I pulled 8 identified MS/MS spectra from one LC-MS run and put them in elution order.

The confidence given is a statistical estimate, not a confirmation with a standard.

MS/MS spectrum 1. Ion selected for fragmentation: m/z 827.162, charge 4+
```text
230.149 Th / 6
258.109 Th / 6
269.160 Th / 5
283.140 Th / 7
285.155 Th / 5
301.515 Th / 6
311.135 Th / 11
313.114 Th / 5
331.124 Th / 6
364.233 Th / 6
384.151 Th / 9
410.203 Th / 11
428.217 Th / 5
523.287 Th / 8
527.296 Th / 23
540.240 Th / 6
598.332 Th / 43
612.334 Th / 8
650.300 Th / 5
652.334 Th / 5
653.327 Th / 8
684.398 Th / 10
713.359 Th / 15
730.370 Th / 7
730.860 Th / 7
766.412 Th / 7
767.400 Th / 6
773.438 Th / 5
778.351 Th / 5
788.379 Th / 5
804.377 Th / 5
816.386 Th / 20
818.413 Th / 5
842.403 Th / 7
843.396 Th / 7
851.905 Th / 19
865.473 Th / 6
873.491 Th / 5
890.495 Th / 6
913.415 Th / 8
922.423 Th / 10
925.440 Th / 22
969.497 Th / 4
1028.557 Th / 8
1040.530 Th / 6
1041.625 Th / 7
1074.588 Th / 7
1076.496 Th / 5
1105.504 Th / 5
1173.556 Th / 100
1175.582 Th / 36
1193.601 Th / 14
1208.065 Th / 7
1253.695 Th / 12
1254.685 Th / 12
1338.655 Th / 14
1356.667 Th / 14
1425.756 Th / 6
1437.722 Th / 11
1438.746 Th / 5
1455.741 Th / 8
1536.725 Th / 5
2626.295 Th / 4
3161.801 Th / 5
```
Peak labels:
527.296	y5
598.332	y6
713.359	y7
842.403	y8
1076.496	y10
1173.556	y11
730.370	y14^2
816.386	y16^2
851.905	y17^2
925.440	y18^2
1208.065	y23^2
258.109	b3
428.217	b5
890.495	b9
1193.601	b12
1356.667	b13
1455.741	b14
843.396	y17-NH3^2
1105.504	y21-NH3^2
311.135	b4-H2O
410.203	b5-H2O
523.287	b6-H2O
773.438	b8-H2O
1338.655	b13-H2O
1437.722	b14-H2O
230.149	internal TK
331.124	internal GDGT
364.233	internal LLH
Rank 1: EAGAVLLHVSTDYVFAGDGTKPYAEDAPTGPR as its M+1 isotope
Posterior probability: 90%
Modified residues: none
Neutral mass: 3304.619 Da (M+1 peak)

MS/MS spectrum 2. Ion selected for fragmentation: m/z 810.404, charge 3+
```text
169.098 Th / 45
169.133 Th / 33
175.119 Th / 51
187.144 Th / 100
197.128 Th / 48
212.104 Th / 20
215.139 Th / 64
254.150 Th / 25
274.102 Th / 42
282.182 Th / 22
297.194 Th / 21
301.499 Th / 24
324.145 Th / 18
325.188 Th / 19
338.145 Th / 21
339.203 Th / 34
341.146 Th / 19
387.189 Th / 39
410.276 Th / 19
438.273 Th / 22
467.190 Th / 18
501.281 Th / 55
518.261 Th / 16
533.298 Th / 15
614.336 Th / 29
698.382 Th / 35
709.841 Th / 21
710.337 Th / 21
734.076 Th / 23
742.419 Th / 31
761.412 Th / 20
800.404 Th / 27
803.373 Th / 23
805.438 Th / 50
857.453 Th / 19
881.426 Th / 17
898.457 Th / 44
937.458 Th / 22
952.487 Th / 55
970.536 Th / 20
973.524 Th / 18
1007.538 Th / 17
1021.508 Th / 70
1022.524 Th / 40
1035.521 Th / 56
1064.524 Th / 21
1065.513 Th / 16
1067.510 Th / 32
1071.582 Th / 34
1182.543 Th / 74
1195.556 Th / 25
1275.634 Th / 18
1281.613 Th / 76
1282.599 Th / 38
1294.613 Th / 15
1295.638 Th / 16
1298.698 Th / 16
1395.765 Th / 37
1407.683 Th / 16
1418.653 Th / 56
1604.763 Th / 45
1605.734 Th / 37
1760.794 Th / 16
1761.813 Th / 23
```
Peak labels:
175.119	y1
533.298	y5
952.487	y9
1067.510	y10
1182.543	y11
1281.613	y12
1418.653	y13
709.841	y13^2
1604.763	y14
937.458	y17^2
1021.508	y19^2
215.139	b2
387.189	b4
197.128	b2-H2O
254.150	b3-H2O
187.144	a2
274.102	internal TGD
282.182	internal PAL
339.203	internal PALG
341.146	internal GDPA
438.273	internal PALGV
467.190	internal HVDD
710.337	y13^2+i
Rank 1: LTGDPALGVWHVDDFGSQSTVAR as its M+1 isotope
Posterior probability: 99%
Modified residues: none
Neutral mass: 2428.190 Da (M+1 peak)

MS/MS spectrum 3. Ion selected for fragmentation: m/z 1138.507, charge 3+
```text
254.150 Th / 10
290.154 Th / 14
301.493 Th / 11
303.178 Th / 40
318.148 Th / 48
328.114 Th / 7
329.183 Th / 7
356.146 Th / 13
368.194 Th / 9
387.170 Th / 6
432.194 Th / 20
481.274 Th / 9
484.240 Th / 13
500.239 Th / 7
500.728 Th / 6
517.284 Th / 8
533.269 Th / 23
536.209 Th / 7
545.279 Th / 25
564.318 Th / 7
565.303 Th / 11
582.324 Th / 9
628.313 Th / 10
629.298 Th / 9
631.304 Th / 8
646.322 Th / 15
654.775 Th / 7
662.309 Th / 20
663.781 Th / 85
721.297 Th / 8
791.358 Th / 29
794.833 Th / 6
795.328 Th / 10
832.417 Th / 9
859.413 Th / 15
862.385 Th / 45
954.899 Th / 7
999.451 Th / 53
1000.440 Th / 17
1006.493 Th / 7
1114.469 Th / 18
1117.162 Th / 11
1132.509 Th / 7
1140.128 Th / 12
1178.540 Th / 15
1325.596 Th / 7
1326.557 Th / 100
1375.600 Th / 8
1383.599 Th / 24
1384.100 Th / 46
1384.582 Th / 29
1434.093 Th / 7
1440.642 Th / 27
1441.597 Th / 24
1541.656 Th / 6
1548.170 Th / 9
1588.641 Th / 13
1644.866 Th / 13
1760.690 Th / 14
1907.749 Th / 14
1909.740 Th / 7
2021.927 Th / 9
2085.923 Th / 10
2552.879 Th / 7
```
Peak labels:
303.178	y2
533.269	y4
662.309	y5
791.358	y6
862.385	y7
999.451	y8
1114.469	y9
1326.557	y11
663.781	y11^2
1441.597	y12
721.297	y12^2
1588.641	y13
794.833	y13^2
1760.690	y15
1907.749	y16
1383.599	y23^2
1434.093	y24^2
318.148	b3
432.194	b4
545.279	b5
646.322	b6
2085.923	b18
1375.600	b24^2
387.170	y6-H2O^2
654.775	y11-H2O^2
254.150	b3-CH4SO
368.194	b4-CH4SO
481.274	b5-CH4SO
582.324	b6-CH4SO
628.313	b6-H2O
629.298	b6-NH3
290.154	a3
517.284	a5
328.114	internal DPD
329.183	internal NLT
356.146	internal PEE
484.240	internal PEEK
536.209	internal PDDHA
631.304	internal PEEKF
795.328	y13^2+i
1384.100	y23^2+i
Rank 1: M[Oxidation]GINLTPEEKFEVFGDFDPDDHAEETEQR as its M+2 isotope
Posterior probability: 99%
Modified residues: oxidation on M1
Neutral mass: 3412.499 Da (M+2 peak)

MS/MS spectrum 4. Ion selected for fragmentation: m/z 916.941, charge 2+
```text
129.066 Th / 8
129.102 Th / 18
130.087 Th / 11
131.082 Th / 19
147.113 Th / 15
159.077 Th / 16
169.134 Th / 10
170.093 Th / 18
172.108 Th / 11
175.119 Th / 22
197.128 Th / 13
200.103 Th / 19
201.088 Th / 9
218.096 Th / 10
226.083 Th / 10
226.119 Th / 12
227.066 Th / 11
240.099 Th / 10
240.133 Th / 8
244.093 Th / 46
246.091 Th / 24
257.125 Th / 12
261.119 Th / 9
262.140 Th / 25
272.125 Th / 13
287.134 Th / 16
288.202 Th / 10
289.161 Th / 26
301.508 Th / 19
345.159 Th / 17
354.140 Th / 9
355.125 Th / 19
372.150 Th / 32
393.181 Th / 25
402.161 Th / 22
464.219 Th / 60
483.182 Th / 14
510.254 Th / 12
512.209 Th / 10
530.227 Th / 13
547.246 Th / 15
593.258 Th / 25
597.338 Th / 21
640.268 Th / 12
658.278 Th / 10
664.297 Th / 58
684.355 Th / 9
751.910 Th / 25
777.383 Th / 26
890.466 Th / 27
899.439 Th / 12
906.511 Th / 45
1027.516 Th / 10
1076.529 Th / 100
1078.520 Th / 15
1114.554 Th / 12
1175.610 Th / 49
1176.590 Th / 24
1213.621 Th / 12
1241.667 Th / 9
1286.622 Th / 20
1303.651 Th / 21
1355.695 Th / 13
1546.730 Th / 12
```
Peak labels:
147.113	y1
262.140	y2
393.181	y3
464.219	y4
593.258	y5
664.297	y6
777.383	y7
890.466	y8
510.254	y9^2
1076.529	y10
1175.610	y11
1303.651	y12
1546.730	y14
159.077	b2
287.134	b3
402.161	b4
530.227	b5
658.278	b6
129.102	y1-H2O
130.087	y1-NH3
1286.622	y12-NH3
512.209	b5-H2O
640.268	b6-H2O
131.082	a2
172.108	internal AQ-CO
200.103	internal AQ
201.088	internal AE
244.093	internal QD
257.125	internal QQ
272.125	internal AEA
372.150	internal QDQ
Rank 1: SAQDQQVGELIAEAMDK
Posterior probability: 99%
Modified residues: none
Neutral mass: 1831.867 Da
Cleavage: one end was not made by the enzyme

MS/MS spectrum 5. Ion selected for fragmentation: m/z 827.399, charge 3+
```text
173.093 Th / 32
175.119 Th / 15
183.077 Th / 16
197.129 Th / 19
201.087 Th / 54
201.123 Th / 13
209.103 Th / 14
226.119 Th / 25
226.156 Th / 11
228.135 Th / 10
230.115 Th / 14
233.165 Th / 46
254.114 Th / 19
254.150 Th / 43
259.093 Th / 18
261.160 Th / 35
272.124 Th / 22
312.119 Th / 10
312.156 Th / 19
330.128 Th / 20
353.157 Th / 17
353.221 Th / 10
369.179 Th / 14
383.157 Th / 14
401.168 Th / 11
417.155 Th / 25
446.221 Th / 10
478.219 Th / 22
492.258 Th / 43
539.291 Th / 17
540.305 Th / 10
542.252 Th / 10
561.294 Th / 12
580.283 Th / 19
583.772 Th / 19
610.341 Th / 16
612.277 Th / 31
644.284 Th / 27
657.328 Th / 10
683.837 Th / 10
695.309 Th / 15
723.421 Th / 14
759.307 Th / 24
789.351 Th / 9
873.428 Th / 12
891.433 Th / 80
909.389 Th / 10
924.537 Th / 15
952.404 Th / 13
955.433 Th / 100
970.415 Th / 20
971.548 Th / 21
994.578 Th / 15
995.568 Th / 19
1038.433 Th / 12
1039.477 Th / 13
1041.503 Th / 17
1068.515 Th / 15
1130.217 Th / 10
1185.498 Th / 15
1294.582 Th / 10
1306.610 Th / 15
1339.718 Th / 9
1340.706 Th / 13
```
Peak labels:
417.155	y4
644.284	y7
759.307	y8
955.433	y10
478.219	y10^2
1068.515	y11
261.160	b2
970.415	b9
353.157	y4-CH4SO
580.283	y7-CH4SO
695.309	y8-CH4SO
891.433	y10-CH4SO
446.221	y10-CH4SO^2
952.404	b9-H2O
233.165	a2
228.135	internal GAV
230.115	internal TGA
272.124	internal VDG
312.156	internal PVD
369.179	internal PVDG
Rank 1: FLASDDASYITGAVIPVDGGLGM[Oxidation]GH as its M+1 isotope
Posterior probability: 90%
Modified residues: oxidation on M23
Neutral mass: 2479.175 Da (M+1 peak)

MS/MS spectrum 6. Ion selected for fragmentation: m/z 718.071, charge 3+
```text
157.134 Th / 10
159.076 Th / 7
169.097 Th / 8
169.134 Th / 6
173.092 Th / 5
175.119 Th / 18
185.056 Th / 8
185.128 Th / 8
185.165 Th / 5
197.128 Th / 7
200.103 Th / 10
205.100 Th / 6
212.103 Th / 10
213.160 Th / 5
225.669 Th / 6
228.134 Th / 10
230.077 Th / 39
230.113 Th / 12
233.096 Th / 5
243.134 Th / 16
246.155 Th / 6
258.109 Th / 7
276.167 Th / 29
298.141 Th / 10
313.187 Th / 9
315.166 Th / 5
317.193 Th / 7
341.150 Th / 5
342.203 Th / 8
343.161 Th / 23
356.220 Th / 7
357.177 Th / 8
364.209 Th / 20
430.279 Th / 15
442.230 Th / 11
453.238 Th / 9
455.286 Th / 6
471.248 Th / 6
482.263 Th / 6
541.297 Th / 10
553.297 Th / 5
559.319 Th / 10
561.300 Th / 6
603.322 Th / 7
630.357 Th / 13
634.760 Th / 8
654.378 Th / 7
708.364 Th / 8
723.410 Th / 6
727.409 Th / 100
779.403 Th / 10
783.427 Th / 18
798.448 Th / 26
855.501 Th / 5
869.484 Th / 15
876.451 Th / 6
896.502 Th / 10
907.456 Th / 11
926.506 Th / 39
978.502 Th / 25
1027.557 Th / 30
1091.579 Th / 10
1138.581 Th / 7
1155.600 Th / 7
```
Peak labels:
175.119	y1
246.155	y2
317.193	y3
430.279	y4
559.319	y5
630.357	y6
727.409	y7
364.209	y7^2
798.448	y8
869.484	y9
926.506	y10
1027.557	y11
185.128	b2
313.187	b3
442.230	b4
541.297	b5
654.378	b6
783.427	b7
896.502	b8
1138.581	y12-NH3
157.134	a2
159.076	internal TG
169.097	internal AP
185.165	internal VL-CO
200.103	internal AQ
212.103	internal QT-H2O
213.160	internal VL
228.134	internal VQ
230.113	internal QT
243.134	internal LE
258.109	internal QE
298.141	internal PAE
342.203	internal EVL
356.220	internal LEL
357.177	internal QEV
455.286	internal VLEL
471.248	internal EVLE
482.263	internal PAEIA
553.297	internal PAEIAA
Rank 1: LAQEVLELVQTGAAPAEIAAR as its M+2 isotope
Posterior probability: 99%
Modified residues: none
Neutral mass: 2151.191 Da (M+2 peak)

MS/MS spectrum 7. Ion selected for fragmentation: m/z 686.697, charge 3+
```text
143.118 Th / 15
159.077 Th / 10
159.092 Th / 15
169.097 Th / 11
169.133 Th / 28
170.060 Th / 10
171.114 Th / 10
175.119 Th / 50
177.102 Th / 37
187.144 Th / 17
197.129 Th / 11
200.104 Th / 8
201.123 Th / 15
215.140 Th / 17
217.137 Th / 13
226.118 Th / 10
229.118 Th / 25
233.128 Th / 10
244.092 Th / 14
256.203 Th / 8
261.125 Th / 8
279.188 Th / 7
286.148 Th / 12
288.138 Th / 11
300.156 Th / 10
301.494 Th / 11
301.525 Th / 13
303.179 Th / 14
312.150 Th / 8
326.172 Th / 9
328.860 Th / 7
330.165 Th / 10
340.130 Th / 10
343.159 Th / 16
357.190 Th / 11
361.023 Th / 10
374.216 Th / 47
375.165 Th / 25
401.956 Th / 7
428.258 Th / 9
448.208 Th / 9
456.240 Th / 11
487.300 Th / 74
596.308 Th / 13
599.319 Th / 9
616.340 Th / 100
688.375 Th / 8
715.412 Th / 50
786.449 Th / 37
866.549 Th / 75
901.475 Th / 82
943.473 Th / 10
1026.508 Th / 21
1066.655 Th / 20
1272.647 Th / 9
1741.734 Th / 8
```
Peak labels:
175.119	y1
303.179	y2
374.216	y3
487.300	y4
616.340	y5
715.412	y6
786.449	y7
901.475	y8
343.159	b3
943.473	b9
1272.647	b12
286.148	y2-NH3
357.190	y3-NH3
599.319	y5-NH3
1026.508	b10-H2O
143.118	internal IG-CO
171.114	internal IG
187.144	internal LT-CO
197.129	internal LT-H2O
200.104	internal AQ
201.123	internal SL
215.140	internal LT
229.118	internal LD
244.092	internal N[Deamidated]Q
300.156	internal LDA
330.165	internal TLD
Rank 1: VN[Deamidated]QIGSLTETLDAVELAQR
Posterior probability: 95%
Modified residues: deamidation on N2
Neutral mass: 2057.069 Da

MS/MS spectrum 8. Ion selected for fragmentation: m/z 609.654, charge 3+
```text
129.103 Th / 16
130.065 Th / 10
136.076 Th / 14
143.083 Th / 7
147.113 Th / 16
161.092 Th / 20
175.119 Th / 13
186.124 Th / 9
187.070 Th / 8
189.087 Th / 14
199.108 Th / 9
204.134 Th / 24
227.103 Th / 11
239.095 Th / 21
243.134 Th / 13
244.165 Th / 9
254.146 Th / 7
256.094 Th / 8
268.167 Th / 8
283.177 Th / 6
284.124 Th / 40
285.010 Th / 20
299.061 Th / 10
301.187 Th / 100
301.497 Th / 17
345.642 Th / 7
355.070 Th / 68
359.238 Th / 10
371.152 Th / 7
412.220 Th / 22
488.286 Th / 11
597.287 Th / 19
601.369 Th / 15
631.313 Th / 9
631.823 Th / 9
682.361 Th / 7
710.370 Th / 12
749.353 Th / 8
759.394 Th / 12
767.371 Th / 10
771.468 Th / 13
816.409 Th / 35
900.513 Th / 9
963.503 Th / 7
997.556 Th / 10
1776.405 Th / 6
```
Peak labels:
147.113	y1
204.134	y2
301.187	y3
759.394	y7
816.409	y8
189.087	b2
129.103	y1-H2O
186.124	y2-H2O
283.177	y3-H2O
412.220	y4-H2O
161.092	a2
284.124	internal PAD
597.287	internal PADLEA
Rank 1: TSPADLEALLGSEIEPGK
Posterior probability: 90%
Modified residues: none
Neutral mass: 1825.940 Da

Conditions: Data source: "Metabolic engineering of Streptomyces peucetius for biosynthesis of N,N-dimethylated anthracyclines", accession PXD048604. The sample was sourced from Streptomyces peucetius subsp. caesius. The protease here was trypsin. Acquired on Q Exactive HF with HCD.